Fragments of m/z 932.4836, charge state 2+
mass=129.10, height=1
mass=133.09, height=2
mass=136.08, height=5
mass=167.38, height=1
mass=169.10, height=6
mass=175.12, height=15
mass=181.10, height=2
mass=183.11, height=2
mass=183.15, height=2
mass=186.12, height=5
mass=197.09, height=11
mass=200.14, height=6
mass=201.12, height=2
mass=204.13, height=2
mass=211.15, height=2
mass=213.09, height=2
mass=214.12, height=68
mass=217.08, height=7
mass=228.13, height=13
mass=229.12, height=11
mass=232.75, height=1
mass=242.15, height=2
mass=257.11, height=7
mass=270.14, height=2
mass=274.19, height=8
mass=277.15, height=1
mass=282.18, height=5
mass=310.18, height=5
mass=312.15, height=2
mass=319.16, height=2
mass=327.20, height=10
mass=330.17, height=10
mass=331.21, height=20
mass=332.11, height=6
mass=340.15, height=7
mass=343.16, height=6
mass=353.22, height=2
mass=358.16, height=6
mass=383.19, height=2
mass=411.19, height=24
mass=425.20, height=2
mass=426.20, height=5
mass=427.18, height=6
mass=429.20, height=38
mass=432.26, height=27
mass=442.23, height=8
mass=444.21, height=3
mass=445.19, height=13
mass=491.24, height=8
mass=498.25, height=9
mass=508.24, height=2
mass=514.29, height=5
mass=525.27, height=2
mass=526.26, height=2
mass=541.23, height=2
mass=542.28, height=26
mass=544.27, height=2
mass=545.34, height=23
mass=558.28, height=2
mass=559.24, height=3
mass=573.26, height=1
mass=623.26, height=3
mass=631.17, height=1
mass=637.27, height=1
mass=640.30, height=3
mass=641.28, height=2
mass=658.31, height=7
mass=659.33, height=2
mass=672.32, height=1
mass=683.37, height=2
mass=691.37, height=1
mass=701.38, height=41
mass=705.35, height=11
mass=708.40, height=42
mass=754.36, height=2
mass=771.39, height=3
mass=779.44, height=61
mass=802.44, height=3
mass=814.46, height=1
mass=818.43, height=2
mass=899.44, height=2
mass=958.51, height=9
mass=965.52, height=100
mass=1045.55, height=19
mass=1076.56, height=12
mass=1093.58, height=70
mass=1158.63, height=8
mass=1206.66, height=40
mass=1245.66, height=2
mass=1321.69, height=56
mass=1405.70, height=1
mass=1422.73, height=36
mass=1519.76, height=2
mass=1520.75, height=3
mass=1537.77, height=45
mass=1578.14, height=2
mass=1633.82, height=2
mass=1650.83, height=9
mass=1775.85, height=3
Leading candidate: VNLDTDLQWAYLTGVR
Assignment confidence: 99%
Modifications: none
Chemical formula: C84H130N22O26
Calculated mass: 1862.9527 Da
Precursor error: -0.0 ppm
Cleavages seen: 14 of 15
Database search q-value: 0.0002
Protein: Fructose-bisphosphate aldolase (BJF96_g46, A0A2J8D910)
Position in protein: 289-304
Measured neutral mass: 1862.953 Da
Assignments:
ion	m/z
y(1)	175.12
y(2)	274.19
y(3)	331.21
y(4)	432.26
y(5)	545.34
y(6)	708.40
y(7)	779.44
y(8)	965.52
y(9)	1093.58
y(10)	1206.66
y(11)	1321.69
y(12)	1422.73
y(13)	1537.77
y(14)	1650.83
b(2)	214.12
b(3)	327.20
b(4)	442.23
b(6)	658.31
b(7)	771.39
b(8)	899.44
y(6)-NH3	691.37
y(9)-NH3	1076.56
y(13)-H2O	1519.76
y(13)-NH3	1520.75
y(14)-NH3	1633.82
b(2)-NH3	197.09
b(3)-NH3	310.18
b(4)-NH3	425.20
b(5)-H2O	525.27
b(5)-NH3	526.26
b(6)-H2O	640.30
b(6)-NH3	641.28
b(7)-NH3	754.36
a(2)	186.12
int(NL-CO)	200.14
int(LD-CO)	201.12
int(DT)	217.08
int(NL)	228.13
int(LD)	229.12
int(LQ)	242.15
int(YL)	277.15
int(LDT-H2O)	312.15
int(LDT)	330.17
int(DTD)	332.11
int(NLD)	343.16
int(NLDT)	444.21
int(LDTD)	445.19
Imm-Y	136.08

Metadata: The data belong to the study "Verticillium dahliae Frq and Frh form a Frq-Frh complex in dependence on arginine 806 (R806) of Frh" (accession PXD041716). The sample was prepared from Verticillium dahliae JR2. The sample: strain: JR2; material: mycelium; medium: simulated xylem medium; time: 2 days; extract: GFP pull-down eluate. Protease for the digest: trypsin. The instrument in this experiment was Q Exactive HF. Peaks come from MaxQuant's processed lists, in which most multiply charged fragments are given as 1+.